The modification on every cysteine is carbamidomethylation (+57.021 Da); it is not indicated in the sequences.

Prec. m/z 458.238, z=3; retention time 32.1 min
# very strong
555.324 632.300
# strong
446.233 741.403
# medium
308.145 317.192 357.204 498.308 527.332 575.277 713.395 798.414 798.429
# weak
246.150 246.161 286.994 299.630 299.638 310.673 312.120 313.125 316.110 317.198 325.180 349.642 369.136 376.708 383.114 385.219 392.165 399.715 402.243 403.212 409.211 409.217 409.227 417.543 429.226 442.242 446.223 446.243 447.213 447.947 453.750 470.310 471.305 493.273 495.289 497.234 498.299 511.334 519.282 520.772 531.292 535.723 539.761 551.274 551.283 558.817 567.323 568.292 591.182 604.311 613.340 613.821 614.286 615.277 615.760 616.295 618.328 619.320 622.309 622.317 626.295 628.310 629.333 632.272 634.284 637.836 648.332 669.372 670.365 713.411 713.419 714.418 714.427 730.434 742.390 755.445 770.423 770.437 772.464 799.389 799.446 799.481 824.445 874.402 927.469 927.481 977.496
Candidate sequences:
#1 LRDIGWGEEAAR - almost certain
Modifications: none
Molecular formula: C59H93N19O19
Theoretical neutral mass: 1371.6895 Da
Explained intensity: 50%
Bonds covered: 7 of 11
Neutral mass: 1371.692 Da
Annotated peaks: 317.192 -> y3, 446.233 -> y4, 575.277 -> y5, 632.300 -> y6, 385.219 -> b3, 498.308 -> b4, 555.324 -> b5, 741.403 -> b6, 798.429 -> b7, 399.715 -> b7++, 927.469 -> b8, 614.286 -> y6-H2O, 615.277 -> y6-NH3, 308.145 -> y6-NH3++, 470.310 -> a4, 527.332 -> a5, 713.411 -> a6, 442.242 -> int(RDIG)

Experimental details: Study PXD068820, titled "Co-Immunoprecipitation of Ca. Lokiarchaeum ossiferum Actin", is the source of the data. Taxon: Candidatus Lokiarchaeum ossiferum. The sample: material: formaldehyde-crosslinked cell lysate; treatment: anti-Lokiactin antibody pull-down; extract: immunoprecipitation, on-bead digest. Cleaved with trypsin. Mass spectrometer used: timsTOF HT.